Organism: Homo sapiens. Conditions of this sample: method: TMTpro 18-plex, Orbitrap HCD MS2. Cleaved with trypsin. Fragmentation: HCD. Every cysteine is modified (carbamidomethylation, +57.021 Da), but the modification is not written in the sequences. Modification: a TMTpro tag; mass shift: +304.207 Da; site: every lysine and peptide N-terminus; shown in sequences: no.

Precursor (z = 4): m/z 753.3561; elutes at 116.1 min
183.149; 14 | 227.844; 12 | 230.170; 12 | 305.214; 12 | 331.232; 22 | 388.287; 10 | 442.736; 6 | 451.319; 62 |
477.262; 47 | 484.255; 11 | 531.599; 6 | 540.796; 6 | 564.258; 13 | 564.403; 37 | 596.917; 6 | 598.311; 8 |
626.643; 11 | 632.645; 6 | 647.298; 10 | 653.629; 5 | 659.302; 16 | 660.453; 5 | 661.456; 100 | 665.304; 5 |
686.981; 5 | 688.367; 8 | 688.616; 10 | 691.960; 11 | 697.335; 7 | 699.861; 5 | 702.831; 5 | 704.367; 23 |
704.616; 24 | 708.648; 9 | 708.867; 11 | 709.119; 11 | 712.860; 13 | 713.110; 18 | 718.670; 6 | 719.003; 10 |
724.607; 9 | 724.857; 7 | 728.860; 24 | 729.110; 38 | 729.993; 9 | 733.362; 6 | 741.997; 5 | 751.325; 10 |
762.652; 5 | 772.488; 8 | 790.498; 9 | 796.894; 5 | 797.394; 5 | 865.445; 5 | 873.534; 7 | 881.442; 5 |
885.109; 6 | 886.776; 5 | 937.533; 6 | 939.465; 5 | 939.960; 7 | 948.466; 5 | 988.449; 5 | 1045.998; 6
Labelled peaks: [(661.46, "y3"), (451.32, "y1"), (477.26, "b2"), (729.11, "parent-H3PO4++++ 13C"), (564.40, "y2"), (728.86, "parent-H3PO4++++"), (331.23, "y3++"), (305.21, "intact tag"), (691.96, "b15+++"), (484.26, "b6-H3PO4++"), (647.30, "b8++"), (790.50, "y4"), (772.49, "y4-H2O"), (598.31, "b8-H3PO4++"), (873.53, "y5-CH4SO"), (937.53, "y5"), (596.92, "b12+++"), (540.80, "b7-H3PO4++"), (442.74, "b5++"), (988.45, "b15-H3PO4++")]
ID: GDHNRT(ph)LDRS(ph)GDLGDM(ox)EPLK, confident, 99%
Chemical formula: C106[13C]14H200N32[15N]4O47P2S; Intensity explained: 53%; Species: Homo sapiens